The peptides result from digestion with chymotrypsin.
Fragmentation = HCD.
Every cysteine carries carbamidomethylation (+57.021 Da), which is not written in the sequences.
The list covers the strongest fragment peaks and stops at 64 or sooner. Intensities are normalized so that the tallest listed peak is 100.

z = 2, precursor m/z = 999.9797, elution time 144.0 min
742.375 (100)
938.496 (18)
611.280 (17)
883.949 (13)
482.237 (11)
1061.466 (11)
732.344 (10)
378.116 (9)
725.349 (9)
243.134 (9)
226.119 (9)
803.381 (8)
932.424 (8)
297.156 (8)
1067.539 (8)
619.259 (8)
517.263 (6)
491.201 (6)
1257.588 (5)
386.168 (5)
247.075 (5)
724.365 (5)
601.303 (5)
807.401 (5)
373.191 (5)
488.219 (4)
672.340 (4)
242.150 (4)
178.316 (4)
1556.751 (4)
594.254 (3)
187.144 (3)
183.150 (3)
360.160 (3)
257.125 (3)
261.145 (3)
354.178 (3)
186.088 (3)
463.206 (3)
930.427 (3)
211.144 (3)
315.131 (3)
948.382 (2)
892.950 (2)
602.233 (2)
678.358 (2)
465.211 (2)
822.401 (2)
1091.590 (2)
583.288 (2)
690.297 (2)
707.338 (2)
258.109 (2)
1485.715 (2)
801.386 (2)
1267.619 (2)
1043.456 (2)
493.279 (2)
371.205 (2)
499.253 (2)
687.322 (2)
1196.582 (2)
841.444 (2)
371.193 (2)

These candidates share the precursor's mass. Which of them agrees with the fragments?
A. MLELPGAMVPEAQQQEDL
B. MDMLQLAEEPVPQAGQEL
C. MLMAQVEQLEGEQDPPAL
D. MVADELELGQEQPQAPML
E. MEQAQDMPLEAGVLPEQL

Option B.

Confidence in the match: confident, 99%
Fragment assignments: 186.088 internal GQ, 226.119 internal PQ, 242.150 internal LQ, 243.134 y2-18, 247.075 b2, 257.125 internal QAG, 258.109 internal QE, 261.145 y2, 297.156 internal PQA, 315.131 internal GQE, 354.178 internal PQAG, 360.160 internal DML, 371.193 y3-18, 373.191 internal MLQ, 378.116 b3, 386.168 internal AGQE, 463.206 a4, 482.237 internal PQAGQ, 488.219 internal DMLQ, 491.201 b4, 493.279 internal PVPQA, 499.253 y5-18, 517.263 y5, 602.233 b5-17, 611.280 internal PQAGQE, 619.259 b5, 724.365 y7-18, 725.349 y7-17, 732.344 b6, 742.375 y7, 803.381 b7, 841.444 y8, 932.424 b8, 938.496 y9, 1043.456 b9-18, 1061.466 b9, 1067.539 y10, 1196.582 y11, 1257.588 b11, 1267.619 y12